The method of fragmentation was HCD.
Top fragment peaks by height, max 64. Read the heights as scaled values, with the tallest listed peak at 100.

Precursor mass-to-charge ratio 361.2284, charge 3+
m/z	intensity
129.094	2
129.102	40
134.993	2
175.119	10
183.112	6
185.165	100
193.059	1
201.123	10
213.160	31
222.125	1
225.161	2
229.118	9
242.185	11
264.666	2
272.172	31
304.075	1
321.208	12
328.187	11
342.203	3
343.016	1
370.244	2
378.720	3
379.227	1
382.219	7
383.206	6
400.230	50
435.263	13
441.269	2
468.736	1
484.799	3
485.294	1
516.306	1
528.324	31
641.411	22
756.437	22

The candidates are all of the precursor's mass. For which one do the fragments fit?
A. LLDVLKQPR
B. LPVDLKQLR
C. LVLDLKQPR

Candidate C: LVLDLKQPR. Per candidate, the matched b and y ions number 10 for A, 2 for B and 13 for C.

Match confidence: 99%
Annotation: 175.119: y1, 185.165: a2, 201.123: internal LD-CO, 213.160: b2, 229.118: internal LD, 242.185: internal LK, 264.666: y4++, 272.172: y2, 321.208: y5++, 328.187: internal VLD, 342.203: internal LDL, 370.244: internal LKQ, 378.720: y6++, 382.219: y3-H2O, 383.206: y3-NH3, 400.230: y3, 435.263: y7++, 441.269: b4, 484.799: y8++, 528.324: y4, 641.411: y5, 756.437: y6